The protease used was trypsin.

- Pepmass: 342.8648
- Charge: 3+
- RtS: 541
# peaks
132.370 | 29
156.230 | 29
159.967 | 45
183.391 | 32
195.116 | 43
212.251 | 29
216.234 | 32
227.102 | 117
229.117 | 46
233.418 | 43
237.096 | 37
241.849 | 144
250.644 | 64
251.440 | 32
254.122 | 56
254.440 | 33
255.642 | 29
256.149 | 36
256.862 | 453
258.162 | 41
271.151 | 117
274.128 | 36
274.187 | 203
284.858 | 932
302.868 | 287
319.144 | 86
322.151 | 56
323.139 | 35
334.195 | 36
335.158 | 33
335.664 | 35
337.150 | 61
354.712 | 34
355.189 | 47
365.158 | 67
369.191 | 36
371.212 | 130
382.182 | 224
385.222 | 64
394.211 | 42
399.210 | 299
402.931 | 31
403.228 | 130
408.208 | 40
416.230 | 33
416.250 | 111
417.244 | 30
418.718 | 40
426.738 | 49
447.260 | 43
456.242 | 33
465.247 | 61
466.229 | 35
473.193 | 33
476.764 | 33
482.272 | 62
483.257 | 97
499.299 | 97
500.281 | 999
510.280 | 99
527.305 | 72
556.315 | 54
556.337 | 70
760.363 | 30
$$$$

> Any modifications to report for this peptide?
No, none to report.

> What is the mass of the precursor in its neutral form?
The calculation (m/z − 1.00728) × 3 returns 1025.573 Da.

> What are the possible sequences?
* RNQKPEVR (99%)

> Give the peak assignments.
227.10 = internal PE, 229.12 = internal EV, 250.64 = y4²⁺, 254.12 = b2-NH3, 255.64 = b4-NH3²⁺, 271.15 = b2, 274.19 = y2, 371.21 = a3, 382.18 = b3-NH3, 385.22 = y3-H2O, 399.21 = b3, 403.23 = y3, 426.74 = b7²⁺, 482.27 = y4-H2O, 483.26 = y4-NH3, 500.28 = y4, 510.28 = b4-NH3, 527.31 = b4

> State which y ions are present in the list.
y2, y3 and y4.